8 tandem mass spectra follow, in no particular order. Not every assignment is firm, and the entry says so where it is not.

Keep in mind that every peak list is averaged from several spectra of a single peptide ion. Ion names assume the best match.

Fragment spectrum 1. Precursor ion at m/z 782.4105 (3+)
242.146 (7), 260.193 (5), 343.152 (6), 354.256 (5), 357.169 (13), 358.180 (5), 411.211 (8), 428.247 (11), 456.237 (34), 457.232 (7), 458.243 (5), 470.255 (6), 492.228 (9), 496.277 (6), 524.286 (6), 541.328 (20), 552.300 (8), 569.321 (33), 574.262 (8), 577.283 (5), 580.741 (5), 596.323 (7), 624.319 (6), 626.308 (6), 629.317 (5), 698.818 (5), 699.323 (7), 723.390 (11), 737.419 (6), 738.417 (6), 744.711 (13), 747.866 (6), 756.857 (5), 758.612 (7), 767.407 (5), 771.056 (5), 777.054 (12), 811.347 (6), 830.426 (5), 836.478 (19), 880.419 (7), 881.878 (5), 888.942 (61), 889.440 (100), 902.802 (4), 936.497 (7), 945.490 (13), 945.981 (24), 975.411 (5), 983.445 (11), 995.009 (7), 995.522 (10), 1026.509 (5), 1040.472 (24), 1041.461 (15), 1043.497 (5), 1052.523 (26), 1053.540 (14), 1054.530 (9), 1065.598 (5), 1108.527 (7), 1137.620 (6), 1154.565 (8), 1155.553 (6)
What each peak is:
ion	m/z
y2	260.193
y8	983.445
y8^2	492.228
y9	1040.472
y10^2	577.283
y12^2	698.818
y16^2	888.942
y17^2	945.490
y18^2	995.009
y19^2	1052.523
y20^3	744.711
b2	242.146
b3	357.169
b4	456.237
b5	569.321
b7	723.390
b8	836.478
b19^2	1043.497
y16-NH3^2	880.419
b5-NH3	552.300
a4	428.247
a5	541.328
int. QDV	343.152
int. IIN(deam)Q	470.255
int. PGIIN(deam)	496.277
int. PGIIN(deam)Q	624.319
y12^2 13C	699.323
y16^2 13C	889.440
y17^2 13C	945.981
y18^2 13C	995.522
y9 13C	1041.461
Shortlist:
1. LQDVLPGIIN(deam)QLGPDNMEHLK, likely, 75%
2. LQDVLPGIINQ(deam)LGPDNMEHLK, long shot, 25%

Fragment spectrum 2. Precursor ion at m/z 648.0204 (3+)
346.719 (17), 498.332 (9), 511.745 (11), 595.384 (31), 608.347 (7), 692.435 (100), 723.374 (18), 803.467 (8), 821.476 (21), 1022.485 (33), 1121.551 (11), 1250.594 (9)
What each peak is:
ion	m/z
y4	498.332
y5	595.384
y6	692.435
y6^2	346.719
y7	821.476
b5	608.347
b6	723.374
b9	1022.485
b9^2	511.745
b10	1121.551
b11	1250.594
y7-H2O	803.467
Shortlist:
1. LMLHIDPSDVEPPPLLR, very likely, 90%
Backbone bonds with an ion: 7 of 16

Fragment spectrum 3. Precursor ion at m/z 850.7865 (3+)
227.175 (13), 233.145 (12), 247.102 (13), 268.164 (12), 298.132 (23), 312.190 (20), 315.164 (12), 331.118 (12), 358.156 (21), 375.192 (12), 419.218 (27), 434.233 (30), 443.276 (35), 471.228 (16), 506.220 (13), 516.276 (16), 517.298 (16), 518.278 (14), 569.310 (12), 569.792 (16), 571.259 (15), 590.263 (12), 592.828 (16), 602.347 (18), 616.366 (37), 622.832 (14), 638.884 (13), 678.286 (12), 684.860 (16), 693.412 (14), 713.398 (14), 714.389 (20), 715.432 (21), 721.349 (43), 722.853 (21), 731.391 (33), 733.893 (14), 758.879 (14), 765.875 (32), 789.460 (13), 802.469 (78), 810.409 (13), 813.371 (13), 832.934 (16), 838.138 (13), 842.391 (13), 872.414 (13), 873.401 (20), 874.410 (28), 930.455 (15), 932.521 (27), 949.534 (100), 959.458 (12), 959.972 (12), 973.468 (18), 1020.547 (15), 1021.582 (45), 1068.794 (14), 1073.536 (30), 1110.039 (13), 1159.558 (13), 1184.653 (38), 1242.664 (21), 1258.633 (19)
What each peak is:
ion	m/z
y4	517.298
y5	616.366
y6	715.432
y7	802.469
y8	949.534
y9	1020.547
b2	227.175
b5	602.347
b6	731.391
b10	1073.536
y8-NH3	932.521
y15-H2O^2	758.879
b6-H2O	713.398
b7-H2O	810.409
int. LDE	358.156
int. PTSGLD	571.259
Shortlist:
1. LLFLDEPTSGLDSAAAFSVVQTLR, very likely, 90%
Backbone bonds with an ion: 10 of 23

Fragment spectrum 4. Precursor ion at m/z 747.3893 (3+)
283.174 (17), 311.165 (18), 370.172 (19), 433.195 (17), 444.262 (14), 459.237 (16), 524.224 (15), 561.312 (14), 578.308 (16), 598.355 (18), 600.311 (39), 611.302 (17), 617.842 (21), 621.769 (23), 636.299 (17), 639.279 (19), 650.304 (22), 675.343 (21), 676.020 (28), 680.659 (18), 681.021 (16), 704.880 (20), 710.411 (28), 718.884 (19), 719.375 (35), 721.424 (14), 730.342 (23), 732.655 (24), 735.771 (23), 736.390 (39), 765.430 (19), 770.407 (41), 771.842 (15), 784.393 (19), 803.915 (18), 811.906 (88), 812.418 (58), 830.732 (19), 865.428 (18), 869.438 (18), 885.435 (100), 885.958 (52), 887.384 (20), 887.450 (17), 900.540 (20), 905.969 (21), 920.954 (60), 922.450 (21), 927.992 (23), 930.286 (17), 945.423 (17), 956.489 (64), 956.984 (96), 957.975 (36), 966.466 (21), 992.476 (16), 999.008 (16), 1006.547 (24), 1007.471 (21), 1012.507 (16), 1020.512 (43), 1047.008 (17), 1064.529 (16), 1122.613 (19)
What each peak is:
ion	m/z
y6	770.407
y9^2	561.312
y10^2	617.842
y12^2	718.884
y14^2	811.906
y15^2	885.435
y16^2	920.954
y17^2	956.489
y18^2	1020.512
b7	675.343
b3-H2O	311.165
b6-H2O	600.311
y14^2 13C	812.418
y17^2 13C	956.984
Shortlist:
1. LSQAAFGEAMLHTIGYIYVR, near certain, 98%
Backbone bonds with an ion: 10 of 19

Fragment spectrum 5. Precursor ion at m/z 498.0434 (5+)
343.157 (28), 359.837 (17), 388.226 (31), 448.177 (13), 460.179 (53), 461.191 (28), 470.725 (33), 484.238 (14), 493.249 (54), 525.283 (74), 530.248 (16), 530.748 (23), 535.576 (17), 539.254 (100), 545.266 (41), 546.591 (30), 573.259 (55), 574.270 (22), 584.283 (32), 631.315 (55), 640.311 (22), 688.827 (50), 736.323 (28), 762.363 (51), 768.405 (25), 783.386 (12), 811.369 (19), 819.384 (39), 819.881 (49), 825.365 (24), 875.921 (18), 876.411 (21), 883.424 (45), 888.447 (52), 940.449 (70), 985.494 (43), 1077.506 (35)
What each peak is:
ion	m/z
y4	388.226
y5	525.283
y6	640.311
y7	768.405
y8	883.424
y9	940.449
y9^2	470.725
y10	1077.506
y10^2	539.254
y10^3	359.837
y12^2	631.315
y13^2	688.827
y14^2	762.363
y15^2	819.384
y15^3	546.591
y16^2	875.921
y16^3	584.283
b4	460.179
b5	573.259
b6	736.323
y10-H2O^2	530.248
y10-NH3^2	530.748
a5	545.266
int. NN(deam)I	343.157
int. NFDA	448.177
b5 13C	574.270
y15^2 13C	819.881
y16^2 13C	876.411
Shortlist:
1. MVNN(deam)IYLNFDALHGDKDHGGVR, toss-up, 55%
2. MVN(deam)NIYLNFDALHGDKDHGGVR, toss-up, 45%

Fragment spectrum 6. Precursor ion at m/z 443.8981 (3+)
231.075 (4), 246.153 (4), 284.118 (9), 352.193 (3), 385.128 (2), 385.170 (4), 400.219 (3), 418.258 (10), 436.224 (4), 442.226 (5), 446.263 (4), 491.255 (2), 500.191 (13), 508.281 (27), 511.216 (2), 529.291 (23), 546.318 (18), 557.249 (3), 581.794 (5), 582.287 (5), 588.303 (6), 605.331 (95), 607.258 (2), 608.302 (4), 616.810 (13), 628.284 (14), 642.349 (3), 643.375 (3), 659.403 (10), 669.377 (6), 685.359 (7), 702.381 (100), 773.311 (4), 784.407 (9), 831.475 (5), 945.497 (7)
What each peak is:
ion	m/z
y2	246.153
y4	508.281
y5	605.331
y6	702.381
y8	945.497
y11^2	616.810
b3	284.118
b4	385.170
b5	500.191
b6	628.284
y4-NH3	491.255
y5-NH3	588.303
y6-NH3	685.359
y11-NH3^2	608.302
int. TDKP	442.226
Shortlist:
1. PADTDKPPYVAR, near certain, 99%
Backbone bonds with an ion: 8 of 11

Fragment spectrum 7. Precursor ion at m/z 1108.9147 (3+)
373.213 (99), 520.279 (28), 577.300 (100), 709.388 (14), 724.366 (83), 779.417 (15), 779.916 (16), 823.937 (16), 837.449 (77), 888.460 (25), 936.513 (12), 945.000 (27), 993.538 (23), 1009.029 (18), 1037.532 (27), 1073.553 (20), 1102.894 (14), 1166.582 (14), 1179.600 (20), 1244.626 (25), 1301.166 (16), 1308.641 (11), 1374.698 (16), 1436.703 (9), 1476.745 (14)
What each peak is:
ion	m/z
y3	373.213
y4	520.279
y5	577.300
y6	724.366
y7	837.449
y8	936.513
y9	993.538
y11	1179.600
y12	1308.641
y13	1436.703
b10	1037.532
b14^2	709.388
b17^2	823.937
b18^2	888.460
b19^2	945.000
b20^2	1009.029
b21^2	1073.553
b23^2	1166.582
b25^2	1244.626
b26^2	1301.166
b27^2	1374.698
b29^2	1476.745
b16-H2O^2	779.417
b16-NH3^2	779.916
parent-H2O^3	1102.894
Shortlist:
1. MQAPVKDPAVPVIASAAELQEADGVLFGFPTR, very likely, 90%
Backbone bonds with an ion: 14 of 31

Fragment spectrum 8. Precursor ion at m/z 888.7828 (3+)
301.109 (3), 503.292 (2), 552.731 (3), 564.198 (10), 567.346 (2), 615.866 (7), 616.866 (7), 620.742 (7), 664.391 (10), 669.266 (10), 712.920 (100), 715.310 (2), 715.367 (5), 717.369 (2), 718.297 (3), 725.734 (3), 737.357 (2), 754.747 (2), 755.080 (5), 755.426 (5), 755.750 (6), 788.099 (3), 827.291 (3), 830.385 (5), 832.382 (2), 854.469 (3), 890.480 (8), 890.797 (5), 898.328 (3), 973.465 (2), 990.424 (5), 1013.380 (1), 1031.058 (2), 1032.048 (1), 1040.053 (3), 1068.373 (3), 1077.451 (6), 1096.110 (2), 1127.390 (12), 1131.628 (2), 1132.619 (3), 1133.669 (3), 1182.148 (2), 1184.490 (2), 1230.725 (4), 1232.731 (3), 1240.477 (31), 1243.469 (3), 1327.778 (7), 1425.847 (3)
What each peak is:
ion	m/z
y11	1133.669
y11^2	567.346
y12	1230.725
y12^2	615.866
y13	1327.778
y13^2	664.391
y14^2	712.920
b7	827.291
b8	898.328
b10	1127.390
b10^2	564.198
b11	1240.477
b11^2	620.742
b12^2	669.266
int. NGE	301.109
Shortlist:
1. (ac)-MESHNGEANDLPPPPPLIAGVEPLK, very likely, 90%
Backbone bonds with an ion: 7 of 24

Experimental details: The sample was obtained from Zea mays. The method of fragmentation was CID.